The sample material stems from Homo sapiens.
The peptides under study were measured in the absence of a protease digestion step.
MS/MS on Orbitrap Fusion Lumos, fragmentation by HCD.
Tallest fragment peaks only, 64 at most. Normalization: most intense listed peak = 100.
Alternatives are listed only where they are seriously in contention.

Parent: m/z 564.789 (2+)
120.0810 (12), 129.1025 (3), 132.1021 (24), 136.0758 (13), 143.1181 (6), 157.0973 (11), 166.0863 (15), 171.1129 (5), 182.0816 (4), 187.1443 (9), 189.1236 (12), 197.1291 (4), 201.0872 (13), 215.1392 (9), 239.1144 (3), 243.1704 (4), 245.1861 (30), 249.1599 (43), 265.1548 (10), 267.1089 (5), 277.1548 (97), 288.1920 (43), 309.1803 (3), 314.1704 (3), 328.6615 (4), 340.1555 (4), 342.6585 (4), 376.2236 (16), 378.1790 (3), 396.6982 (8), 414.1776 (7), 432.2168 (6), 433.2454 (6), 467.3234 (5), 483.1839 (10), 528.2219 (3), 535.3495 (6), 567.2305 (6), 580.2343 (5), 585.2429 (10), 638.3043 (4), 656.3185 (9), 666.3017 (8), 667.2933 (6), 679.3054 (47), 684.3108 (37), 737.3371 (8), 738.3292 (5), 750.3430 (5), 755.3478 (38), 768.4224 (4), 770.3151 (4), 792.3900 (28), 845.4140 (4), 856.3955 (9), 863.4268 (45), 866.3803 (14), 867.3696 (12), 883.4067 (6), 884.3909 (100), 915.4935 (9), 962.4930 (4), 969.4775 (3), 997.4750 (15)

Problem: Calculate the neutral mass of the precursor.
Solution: The value is 1127.563 Da, the product of (m/z − 1.00728) and 2.

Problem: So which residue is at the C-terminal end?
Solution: It is leucine or isoleucine (L/I).

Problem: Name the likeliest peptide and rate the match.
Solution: EHFNGVAELL
P(correct): 0.99

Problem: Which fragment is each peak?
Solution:
ion	m/z
b8	884.39
b7	755.35
b6	684.31
y2	245.19
y1	132.10
b9	997.48
b8-H2O	866.38
imm. F	120.08
b8-NH3	867.37
b5	585.24
a6	656.32
a8	856.40
b7-H2O	737.34
b6-H2O	666.30
b3	414.18
b5-H2O	567.23
b2	267.11
b6++	342.66
a9	969.48
int AEL	314.17
b4	528.22
b7++	378.18
a2	239.11
Looks chimeric with: THEDPVIAVF (2+, m/z 564.29): y1 166.09, y2 265.15, b4 483.18, b5 580.23, b6 679.31, b7 792.39, b8 863.43, b9 962.49